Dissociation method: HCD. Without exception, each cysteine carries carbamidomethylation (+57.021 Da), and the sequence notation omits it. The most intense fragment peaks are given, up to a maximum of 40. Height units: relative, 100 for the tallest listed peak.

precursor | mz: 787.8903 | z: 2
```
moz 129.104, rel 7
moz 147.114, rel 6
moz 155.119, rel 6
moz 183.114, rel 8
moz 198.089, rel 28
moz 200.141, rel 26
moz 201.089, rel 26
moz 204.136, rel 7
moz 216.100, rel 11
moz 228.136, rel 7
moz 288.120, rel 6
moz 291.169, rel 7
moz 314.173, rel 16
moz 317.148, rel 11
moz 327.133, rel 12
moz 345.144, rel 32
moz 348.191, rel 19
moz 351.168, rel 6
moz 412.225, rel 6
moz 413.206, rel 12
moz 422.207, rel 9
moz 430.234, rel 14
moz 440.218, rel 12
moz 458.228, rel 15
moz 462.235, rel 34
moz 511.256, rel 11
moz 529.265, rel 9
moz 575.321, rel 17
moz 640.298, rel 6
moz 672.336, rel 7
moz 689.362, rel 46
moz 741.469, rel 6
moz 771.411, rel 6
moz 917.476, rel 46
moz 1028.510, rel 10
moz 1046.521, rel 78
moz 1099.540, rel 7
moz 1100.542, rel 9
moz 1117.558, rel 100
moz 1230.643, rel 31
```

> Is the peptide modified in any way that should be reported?
None to report.

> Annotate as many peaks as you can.
y1 (147.114) | y2 (204.136) | y3 (291.169) | y4 (348.191) | y5 (462.235) | y6 (575.321) | y7 (689.362) | y9 (917.476) | y10 (1046.521) | y11 (1117.558) | y12 (1230.643) | b3 (216.100) | b4 (345.144) | b5 (458.228) | b6 (529.265) | y1-H2O (129.104) | y7-NH3 (672.336) | y8-NH3 (771.411) | y10-H2O (1028.510) | y11-H2O (1099.540) | b3-H2O (198.089) | b4-H2O (327.133) | b5-H2O (440.218) | b6-H2O (511.256) | b7-H2O (640.298) | a4 (317.148) | a5 (430.234) | int(NL-CO) (200.141) | int(AE) (201.089) | int(NL) (228.136) | int(SAE) (288.120) | int(AEL) (314.173) | y11-H2O isotope (1100.542)

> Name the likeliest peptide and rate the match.
GSAELAEEVNLNGSGK - very strong

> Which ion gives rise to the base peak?
Assignment for m/z 1117.558: y11, i.e. the last 11 residues (AEEVNLNGSGK), charge 1+.